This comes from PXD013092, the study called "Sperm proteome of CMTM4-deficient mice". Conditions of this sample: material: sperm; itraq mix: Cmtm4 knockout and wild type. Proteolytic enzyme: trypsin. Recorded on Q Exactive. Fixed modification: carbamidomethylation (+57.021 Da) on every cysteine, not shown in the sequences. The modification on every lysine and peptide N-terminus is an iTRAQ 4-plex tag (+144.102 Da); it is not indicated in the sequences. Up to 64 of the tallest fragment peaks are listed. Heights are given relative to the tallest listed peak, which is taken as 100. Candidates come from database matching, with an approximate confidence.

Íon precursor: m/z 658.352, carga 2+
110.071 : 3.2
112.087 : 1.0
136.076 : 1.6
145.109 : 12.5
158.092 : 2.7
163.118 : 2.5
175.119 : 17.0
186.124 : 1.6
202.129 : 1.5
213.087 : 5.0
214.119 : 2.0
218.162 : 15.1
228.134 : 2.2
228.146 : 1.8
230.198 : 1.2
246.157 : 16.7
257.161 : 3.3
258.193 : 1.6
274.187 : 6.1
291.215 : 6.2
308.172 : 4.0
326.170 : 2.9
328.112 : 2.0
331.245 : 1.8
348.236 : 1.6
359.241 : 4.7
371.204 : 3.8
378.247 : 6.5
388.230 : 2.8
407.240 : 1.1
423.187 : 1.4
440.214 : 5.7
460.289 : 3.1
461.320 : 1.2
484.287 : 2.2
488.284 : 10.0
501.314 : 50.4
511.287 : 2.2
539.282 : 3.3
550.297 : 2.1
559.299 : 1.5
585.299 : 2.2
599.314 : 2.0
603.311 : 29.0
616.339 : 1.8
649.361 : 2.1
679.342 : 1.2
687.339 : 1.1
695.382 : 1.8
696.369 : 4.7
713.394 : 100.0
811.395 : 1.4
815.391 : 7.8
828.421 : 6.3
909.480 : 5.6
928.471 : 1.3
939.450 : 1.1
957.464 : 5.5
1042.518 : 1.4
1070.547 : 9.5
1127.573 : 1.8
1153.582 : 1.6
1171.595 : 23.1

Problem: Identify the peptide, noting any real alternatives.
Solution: TLEDPDLNVR
ID confidence: 0.99

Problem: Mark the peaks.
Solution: imm(R-NH3) at 112.087, tag ion at 145.109, y1-NH3 at 158.092, y1 at 175.119, int(NV-CO) at 186.124, int(DP) at 213.087, int(NV) at 214.119, a1 at 218.162, int(LN) at 228.134, b1 at 246.157, y2-NH3 at 257.161, y2 at 274.187, int(PDL) at 326.170, int(DPD) at 328.112, a2 at 331.245, b2 at 359.241, y3-NH3 at 371.204, y3 at 388.230, int(PDLN) at 440.214, a3 at 460.289, y4-NH3 at 484.287, b3 at 488.284, y4 at 501.314, int(PDLNV) at 539.282, b4-H2O at 585.299, y5-NH3 at 599.314, b4 at 603.311, y5 at 616.339, y6-H2O at 695.382, y6-NH3 at 696.369, y6 at 713.394, y7-NH3 at 811.395, b6 at 815.391, y7 at 828.421, b7 at 928.471, y8-H2O at 939.450, y8 at 957.464, b8 at 1042.518, y9 at 1070.547